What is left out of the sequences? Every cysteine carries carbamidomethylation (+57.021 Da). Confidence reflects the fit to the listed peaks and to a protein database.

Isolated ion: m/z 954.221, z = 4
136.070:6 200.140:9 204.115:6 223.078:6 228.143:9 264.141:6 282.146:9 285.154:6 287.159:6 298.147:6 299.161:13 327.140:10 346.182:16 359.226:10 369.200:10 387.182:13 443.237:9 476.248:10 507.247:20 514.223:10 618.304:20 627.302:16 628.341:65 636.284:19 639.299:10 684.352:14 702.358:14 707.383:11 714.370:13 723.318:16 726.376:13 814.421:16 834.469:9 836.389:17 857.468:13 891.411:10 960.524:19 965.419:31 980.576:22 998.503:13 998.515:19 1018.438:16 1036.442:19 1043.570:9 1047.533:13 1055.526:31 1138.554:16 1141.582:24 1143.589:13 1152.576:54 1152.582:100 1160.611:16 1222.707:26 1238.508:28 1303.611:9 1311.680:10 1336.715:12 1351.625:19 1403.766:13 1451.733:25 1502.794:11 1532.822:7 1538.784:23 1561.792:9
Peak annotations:
628.341,y6
814.421,y7 +W
998.503,y9 +PS
1055.526,y10 +G
1152.582,y11 +P
1451.733,y14 +PTT
726.376,y14++
1538.784,y15 +S
507.247,b4
636.284,b5 +E
965.419,b8 +AEE
1036.442,b9 +A
1238.508,b11 +SD
618.304,y12-H2O++
1018.438,b9-H2O
285.154,internal VAN
Match: TLYEEAEEASDISQQVANLAISPTTPGPSWPGDALR
How sure: 90%
PTMs: none
Elemental formula: C166H257N43O60
Backbone bonds with an ion: 12 of 35
Protein match: Neurochondrin (Ncdn, Q9Z0E0)
Taxon: Mus musculus
Observed mass: 3812.855 Da
Residues whose order the peaks leave open: T1-E4, A6-E8, S10-D11, I12-I21, P23-T25, P28-S29, P31-R36

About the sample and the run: Source species: Mus musculus. Protease used: trypsin. MS/MS acquired on TripleTOF 5600.